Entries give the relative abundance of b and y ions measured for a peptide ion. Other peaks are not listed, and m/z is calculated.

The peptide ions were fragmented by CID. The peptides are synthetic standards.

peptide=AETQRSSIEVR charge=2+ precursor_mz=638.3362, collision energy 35
- 1002.485,100 "b9"
- 538.296,64 "y9^2"
- 274.187,63 "y2"
- 690.378,17 "y6"
- 1101.553,13 "b10"
- 873.442,9 "b8"
- 516.314,8 "y4"
- 603.346,7 "y5"
- 974.538,7 "y8"
- 586.294,6 "b5"
- 403.230,3 "y3"
- 673.326,3 "b6"
- 487.773,2 "y8^2"
- 501.746,2 "b9^2"
- 760.358,2 "b7"
- 201.087,1 "b2"
- 423.743,1 "y7^2"
- 551.280,1 "b10^2"
- 602.818,1 "y10^2"
- 846.479,1 "y7"

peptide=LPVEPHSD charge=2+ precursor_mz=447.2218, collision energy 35
- 390.680,100 "y7^2"
- 683.299,16 "y6"
- 439.255,13 "b4"
- 380.703,9 "b7^2"
- 455.188,8 "y4"
- 211.144,6 "b2"
- 673.367,6 "b6"
- 780.352,6 "y7"
- 584.231,5 "y5"
- 221.077,4 "y2"
- 358.136,3 "y3"
- 310.213,2 "b3"
- 337.187,2 "b6^2"
- 342.153,2 "y6^2"

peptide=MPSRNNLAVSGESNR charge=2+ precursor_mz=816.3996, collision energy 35
- 1256.605,100 "b12"
- 649.290,94 "y6"
- 983.509,88 "b9"
- 376.194,81 "y3"
- 1160.565,75 "y11"
- 748.358,69 "y7"
- 702.353,62 "y13^2"
- 1046.522,56 "y10"
- 750.879,44 "y14^2"
- 884.441,44 "b8"
- 932.480,38 "y9"
- 1457.680,38 "b14"
- 562.258,31 "y5"
- 700.320,31 "b6"
- 658.837,25 "y12^2"
- 1070.541,25 "b10"
- 472.234,19 "b4"
- 586.277,19 "b5"
- 316.133,12 "b3"
- 492.258,12 "b9^2"
- 672.322,12 "b13^2"
- 729.344,12 "b14^2"
- 819.396,12 "y8"
- 1127.563,12 "b11"
- 407.205,6 "b7^2"
- 410.201,6 "y8^2"
- 442.724,6 "b8^2"
- 505.237,6 "y4"
- 535.774,6 "b10^2"
- 628.806,6 "b12^2"
- 1343.637,6 "b13"

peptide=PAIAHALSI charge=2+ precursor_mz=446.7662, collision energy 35
- 381.219,100 "b8^2"
- 674.398,85 "b7"
- 219.134,56 "y2"
- 337.703,38 "b7^2"
- 761.430,36 "b8"
- 281.161,35 "b6^2"
- 561.314,30 "b6"
- 724.435,30 "y7"
- 490.277,21 "b5"
- 169.097,13 "b2"
- 611.351,13 "y6"
- 403.255,12 "y4"
- 795.472,11 "y8"
- 245.642,8 "b5^2"
- 282.181,7 "b3"
- 332.218,7 "y3"
- 540.314,7 "y5"
- 398.240,6 "y8^2"
- 132.102,5 "y1"
- 353.218,5 "b4"